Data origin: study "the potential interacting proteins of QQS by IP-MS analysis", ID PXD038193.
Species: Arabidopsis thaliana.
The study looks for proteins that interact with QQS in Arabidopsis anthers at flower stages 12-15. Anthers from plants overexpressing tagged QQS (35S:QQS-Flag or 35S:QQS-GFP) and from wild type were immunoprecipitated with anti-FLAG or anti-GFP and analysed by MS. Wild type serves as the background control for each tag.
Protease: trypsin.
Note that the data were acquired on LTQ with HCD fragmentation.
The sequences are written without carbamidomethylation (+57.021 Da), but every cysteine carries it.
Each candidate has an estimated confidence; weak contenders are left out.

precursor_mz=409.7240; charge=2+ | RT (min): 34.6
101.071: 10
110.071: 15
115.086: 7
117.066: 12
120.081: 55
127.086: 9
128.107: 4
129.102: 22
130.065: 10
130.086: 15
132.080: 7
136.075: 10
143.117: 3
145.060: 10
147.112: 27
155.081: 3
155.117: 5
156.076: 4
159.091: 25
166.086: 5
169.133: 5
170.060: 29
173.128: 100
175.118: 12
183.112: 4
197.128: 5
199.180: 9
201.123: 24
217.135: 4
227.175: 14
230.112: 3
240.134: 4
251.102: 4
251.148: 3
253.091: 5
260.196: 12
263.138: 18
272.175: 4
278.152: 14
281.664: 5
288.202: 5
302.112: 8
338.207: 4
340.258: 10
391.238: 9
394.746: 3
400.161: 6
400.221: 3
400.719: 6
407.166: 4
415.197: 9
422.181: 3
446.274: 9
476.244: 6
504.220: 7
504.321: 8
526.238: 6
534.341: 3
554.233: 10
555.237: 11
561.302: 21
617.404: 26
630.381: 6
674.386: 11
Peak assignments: 147.112 -> y1 +K, 260.196 -> y2 +L, 446.274 -> y3 +W, 561.302 -> y4 +D, 674.386 -> y5 +L, 145.060 -> b2 +GS, 129.102 -> y1-H2O, 130.086 -> y1-NH3, 240.134 -> b3-H2O, 117.066 -> a2, 400.719 -> p-H2O^2, 415.197 -> int. LDW, 159.091 -> W immonium
ID: GSLDWLK
How sure: high
Mods: none | Intensity explained: 25% | Residues whose order the peaks leave open: G1-S2